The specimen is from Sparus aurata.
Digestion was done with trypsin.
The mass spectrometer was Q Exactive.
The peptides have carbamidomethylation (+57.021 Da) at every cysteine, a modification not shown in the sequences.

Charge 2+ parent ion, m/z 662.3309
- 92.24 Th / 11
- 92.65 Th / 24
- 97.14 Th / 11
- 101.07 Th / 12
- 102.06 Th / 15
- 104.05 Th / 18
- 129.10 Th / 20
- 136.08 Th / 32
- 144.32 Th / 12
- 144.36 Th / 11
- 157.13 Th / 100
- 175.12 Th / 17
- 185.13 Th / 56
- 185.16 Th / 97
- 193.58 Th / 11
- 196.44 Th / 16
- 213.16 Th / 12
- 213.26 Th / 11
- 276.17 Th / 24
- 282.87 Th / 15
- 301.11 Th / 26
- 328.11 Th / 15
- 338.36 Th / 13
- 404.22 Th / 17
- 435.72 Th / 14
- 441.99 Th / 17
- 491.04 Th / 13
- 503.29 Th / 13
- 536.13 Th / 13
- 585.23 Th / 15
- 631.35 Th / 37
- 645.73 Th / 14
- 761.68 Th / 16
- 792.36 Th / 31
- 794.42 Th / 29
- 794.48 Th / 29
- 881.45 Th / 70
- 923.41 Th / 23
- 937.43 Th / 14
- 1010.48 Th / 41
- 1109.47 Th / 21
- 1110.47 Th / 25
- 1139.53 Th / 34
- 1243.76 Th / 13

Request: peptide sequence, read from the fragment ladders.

Precursor (2+) at m/z 662.3309: neutral mass 1322.647 Da.

The y ions, taken from the C-terminus, build up from water plus a proton (19.018):
y1 175.12: +156.10 = R
y2 276.17: +101.05 = T
y4 503.29: +227.12 = perhaps A + R, or L/I + N, or Q + V (order unknown)
y5 631.35: +128.06 = Q
y6 794.42: +163.07 = Y
y7 881.45: +87.03 = S
y8 1010.48: +129.03 = E
y9 1139.53: +129.05 = E
Last y ion to MH+: 184.12 = perhaps A + L/I (order unknown)

From these steps alone: [gap 184.12]EESYQ[gap 227.12]TR.

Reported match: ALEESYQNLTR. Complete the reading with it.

184.12 = AL (calculated 184.121)
227.12 = NL (calculated 227.127)
Its calculated mass is 1322.647 Da, and the precursor gives 1322.647.

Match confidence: 99%
What each peak is: Imm-Q (101.07), Imm-E (102.06), Imm-Y (136.08), a2+ (157.13), y1+ (175.12), b2+ (185.13), y2+ (276.17), y4+ (503.29), y5+ (631.35), y6+ (794.42), y7+ (881.45), y8+ (1010.48), y9+ (1139.53)